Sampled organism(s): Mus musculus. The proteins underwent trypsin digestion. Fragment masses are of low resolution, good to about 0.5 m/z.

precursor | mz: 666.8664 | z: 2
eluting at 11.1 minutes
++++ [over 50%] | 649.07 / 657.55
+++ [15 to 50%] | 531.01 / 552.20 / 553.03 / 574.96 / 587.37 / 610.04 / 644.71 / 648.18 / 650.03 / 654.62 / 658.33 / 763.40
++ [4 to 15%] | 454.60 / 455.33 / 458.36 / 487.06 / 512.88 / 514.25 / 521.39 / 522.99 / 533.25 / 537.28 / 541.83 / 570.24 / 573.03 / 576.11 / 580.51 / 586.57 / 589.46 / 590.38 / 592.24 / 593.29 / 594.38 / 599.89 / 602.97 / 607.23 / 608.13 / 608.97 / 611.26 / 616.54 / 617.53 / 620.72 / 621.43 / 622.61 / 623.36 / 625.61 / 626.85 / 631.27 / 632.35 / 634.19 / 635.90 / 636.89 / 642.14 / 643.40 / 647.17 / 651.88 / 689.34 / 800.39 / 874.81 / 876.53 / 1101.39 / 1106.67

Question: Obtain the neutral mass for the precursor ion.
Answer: Mass (neutral) 1331.718 Da, computed as (m/z − 1.00728) × 2.

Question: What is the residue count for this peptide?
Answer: Residues: 11.

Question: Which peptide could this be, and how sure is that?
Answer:
* ILETIMVQETR [strong]

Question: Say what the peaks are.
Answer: 533.25 [y4], 570.24 [b5], 632.35 [y5], 657.55 [precursor-H2O++], 763.40 [y6], 800.39 [b7], 876.53 [y7], 1106.67 [y9]